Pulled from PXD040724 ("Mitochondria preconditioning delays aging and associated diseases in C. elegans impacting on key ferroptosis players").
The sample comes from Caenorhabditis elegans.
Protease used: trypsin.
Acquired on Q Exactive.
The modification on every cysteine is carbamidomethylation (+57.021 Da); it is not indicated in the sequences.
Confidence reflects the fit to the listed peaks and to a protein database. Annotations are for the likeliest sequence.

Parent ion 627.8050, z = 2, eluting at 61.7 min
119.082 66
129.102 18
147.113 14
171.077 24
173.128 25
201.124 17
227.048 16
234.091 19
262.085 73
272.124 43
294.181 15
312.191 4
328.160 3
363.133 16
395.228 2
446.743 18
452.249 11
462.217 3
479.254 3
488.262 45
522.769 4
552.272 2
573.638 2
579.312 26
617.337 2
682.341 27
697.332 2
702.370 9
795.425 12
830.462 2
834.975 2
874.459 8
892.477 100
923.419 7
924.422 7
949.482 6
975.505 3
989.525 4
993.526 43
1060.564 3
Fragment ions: y1 at 147.113, y2 at 294.181, y3 at 395.228, y4 at 452.249, y6 at 682.341, y7 at 795.425, y8 at 892.477, y8^2 at 446.743, y9 at 993.526, b2 at 262.085, b3 at 363.133, y1-18 at 129.102, y8-18 at 874.459, y9-18^2 at 488.262, a2 at 234.091, internal TPL at 312.191
Top candidate: TCTPLTEGTFK
Est. probability: 0.99
PTMs: only the fixed ones; Bond coverage: 8 of 10; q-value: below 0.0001; From protein: Protein sleepless (C15H9.9, Q18032); Observed mass: 1253.595 Da; Residues the ladder does not order: T1-C2, T6-E7